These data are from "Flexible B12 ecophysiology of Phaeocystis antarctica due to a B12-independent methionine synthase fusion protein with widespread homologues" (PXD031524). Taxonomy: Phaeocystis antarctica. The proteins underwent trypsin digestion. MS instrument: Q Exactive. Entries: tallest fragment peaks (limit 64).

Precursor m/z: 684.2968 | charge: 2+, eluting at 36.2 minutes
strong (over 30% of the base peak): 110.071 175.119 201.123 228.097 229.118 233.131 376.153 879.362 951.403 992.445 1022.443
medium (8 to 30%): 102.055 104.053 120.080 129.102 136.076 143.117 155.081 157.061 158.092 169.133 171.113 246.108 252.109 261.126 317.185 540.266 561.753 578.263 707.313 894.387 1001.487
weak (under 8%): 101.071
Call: DIM(+15.99)IGDEC(+57.02)TAAR
Confidence: very high
PTMs: oxidation on M3 and carbamidomethylation on C8; Formula: C53H90N16O22S2; Calculated monoisotopic mass: 1366.5857 Da; Precursor error: -4.9 ppm; Share of listed intensity explained: 57%; Bonds covered: 5 of 11; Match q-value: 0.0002; Measured neutral mass: 1366.579 Da; Residues the ladder does not order: D1-I2, G5-D6, E7-A11
Marked peaks:
ion	m/z
y(8)+	879.362
y(9)+	992.445
a(2)+	201.123
y(1)+	175.119
b(3)+	376.153
internal IM(+15.99)-CO	233.131
b(2)+	229.118
Imm-M	104.053
internal IG-CO	143.117
internal IM(+15.99)	261.126
internal IG	171.113
y(6)+	707.313
Imm-E	102.055
y(1)-NH3+	158.092